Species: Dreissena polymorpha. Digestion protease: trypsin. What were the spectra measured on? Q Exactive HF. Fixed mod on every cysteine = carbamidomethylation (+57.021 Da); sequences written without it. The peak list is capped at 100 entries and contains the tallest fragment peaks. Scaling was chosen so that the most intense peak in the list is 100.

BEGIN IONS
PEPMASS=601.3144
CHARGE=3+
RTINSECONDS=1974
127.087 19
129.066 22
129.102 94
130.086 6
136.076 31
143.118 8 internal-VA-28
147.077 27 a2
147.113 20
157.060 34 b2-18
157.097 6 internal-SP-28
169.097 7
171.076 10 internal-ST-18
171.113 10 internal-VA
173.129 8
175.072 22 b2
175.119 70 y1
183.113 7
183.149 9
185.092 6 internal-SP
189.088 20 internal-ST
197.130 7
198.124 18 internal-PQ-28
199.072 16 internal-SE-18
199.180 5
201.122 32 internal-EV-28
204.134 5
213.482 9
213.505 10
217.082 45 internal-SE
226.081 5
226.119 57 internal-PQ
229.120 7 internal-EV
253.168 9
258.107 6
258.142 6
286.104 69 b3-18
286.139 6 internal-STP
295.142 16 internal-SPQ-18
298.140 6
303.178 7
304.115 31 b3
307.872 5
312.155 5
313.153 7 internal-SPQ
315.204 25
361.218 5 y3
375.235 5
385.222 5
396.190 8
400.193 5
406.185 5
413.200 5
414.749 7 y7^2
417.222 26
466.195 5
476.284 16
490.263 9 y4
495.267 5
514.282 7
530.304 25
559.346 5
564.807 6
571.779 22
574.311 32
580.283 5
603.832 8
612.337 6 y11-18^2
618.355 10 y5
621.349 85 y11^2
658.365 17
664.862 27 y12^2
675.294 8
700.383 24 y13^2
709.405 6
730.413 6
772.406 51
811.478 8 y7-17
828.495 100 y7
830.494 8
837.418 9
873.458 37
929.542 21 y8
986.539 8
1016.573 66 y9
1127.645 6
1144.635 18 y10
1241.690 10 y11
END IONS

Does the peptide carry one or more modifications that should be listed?
None.

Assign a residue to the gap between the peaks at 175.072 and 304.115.
They sit 129.043 apart, and that matches glutamate (E) (residue mass 129.043).

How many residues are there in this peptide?
Length: 17 residues.

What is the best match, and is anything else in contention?
SSEVASPQSTPIKEVSR (confidence 99%)

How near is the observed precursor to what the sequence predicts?
m/z (calc) = 601.3145; error = -0.2 ppm.

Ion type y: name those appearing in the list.
y1, y3, y4, y5, y7, y8, y9, y10, y11, y12 and y13.

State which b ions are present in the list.
b2 and b3.